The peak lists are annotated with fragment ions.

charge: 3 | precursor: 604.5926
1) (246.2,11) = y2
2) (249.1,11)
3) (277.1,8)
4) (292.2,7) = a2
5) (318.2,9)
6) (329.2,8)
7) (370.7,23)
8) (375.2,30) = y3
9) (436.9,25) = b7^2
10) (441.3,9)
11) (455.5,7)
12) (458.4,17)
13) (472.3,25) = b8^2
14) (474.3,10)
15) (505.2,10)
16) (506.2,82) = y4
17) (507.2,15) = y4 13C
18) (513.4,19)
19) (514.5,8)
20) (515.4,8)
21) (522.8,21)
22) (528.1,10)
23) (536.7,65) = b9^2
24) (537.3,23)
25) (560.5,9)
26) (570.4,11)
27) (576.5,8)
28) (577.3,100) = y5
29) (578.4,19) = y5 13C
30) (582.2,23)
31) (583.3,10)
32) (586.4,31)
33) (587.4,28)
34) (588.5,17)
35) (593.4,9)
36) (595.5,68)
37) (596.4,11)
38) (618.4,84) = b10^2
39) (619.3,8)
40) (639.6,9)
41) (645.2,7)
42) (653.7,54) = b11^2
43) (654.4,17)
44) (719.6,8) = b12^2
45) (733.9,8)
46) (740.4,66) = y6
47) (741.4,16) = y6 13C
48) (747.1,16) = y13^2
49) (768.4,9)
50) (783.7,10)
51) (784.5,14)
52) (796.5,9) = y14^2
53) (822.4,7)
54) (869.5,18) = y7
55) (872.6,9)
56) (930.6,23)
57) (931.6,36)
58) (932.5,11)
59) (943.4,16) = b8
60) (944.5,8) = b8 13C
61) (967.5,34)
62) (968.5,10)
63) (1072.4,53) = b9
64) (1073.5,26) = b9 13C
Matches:
1. [Carbamidomethyl]-YVDHGQDAEYAMEAR 0.65
2. YVDH[Carbamidomethyl]GQDAEYAMEAR 0.05
3. anything else 0.30

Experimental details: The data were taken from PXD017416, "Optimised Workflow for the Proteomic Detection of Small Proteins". Species: Bacillus subtilis subsp. subtilis str. 168. Sample conditions: strain: 168 trp+; material: cells; extract: trypsin digest; method: LTQ Orbitrap Elite, CID. Enzymatic digestion was performed using trypsin. Fragmentation technique: CID. Expect fragment mass errors of up to 0.5 m/z.